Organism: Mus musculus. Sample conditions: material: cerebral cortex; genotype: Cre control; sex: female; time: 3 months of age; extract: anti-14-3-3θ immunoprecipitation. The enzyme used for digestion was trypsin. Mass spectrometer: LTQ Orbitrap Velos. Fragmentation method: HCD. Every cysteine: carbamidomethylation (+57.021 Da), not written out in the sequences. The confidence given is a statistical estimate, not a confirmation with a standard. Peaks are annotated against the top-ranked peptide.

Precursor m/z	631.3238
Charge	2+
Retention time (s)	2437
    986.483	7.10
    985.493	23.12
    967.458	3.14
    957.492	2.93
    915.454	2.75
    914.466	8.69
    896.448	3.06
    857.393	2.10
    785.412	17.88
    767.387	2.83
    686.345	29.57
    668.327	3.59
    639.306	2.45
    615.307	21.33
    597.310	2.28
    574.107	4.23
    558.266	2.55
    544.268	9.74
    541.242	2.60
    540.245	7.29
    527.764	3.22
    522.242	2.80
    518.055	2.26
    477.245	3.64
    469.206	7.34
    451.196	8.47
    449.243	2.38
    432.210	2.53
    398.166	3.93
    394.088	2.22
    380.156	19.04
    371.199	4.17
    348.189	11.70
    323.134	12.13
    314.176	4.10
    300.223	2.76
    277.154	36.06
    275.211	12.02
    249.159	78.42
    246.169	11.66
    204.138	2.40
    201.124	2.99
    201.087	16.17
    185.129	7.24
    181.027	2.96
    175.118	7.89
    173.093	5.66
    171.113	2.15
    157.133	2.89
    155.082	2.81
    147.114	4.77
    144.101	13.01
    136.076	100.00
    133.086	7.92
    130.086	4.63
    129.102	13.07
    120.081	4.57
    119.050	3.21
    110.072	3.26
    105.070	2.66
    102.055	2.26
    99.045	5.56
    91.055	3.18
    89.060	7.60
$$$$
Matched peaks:
136.076 imm Y
249.159 a2
277.154 b2
686.345 y7
985.493 y10
615.307 y6
785.412 y8
201.087 int AE
129.102 y1-H2O
275.211 y2
348.189 b3
544.268 y5
914.466 y9
185.129 int LA
173.093 int AE-CO
147.114 y1
130.086 y1-NH3
398.166 int GDD[-18.0106]K
668.327 y7-H2O
896.448 y9-H2O
157.133 int LA-CO
558.266 b11^2+
597.310 y6-H2O
102.055 imm E
171.113 int VA
Peptide call: YLAEVAAGDD[-18.0106]KK (prob. 45%); or YLAEVAAGD[-18.0106]DKK (prob. 45%)
Source protein: 14-3-3 protein zeta/delta (Ywhaz, P63101); Residues: 128-139; Organism: Mus musculus; Neutral mass: 1260.633 Da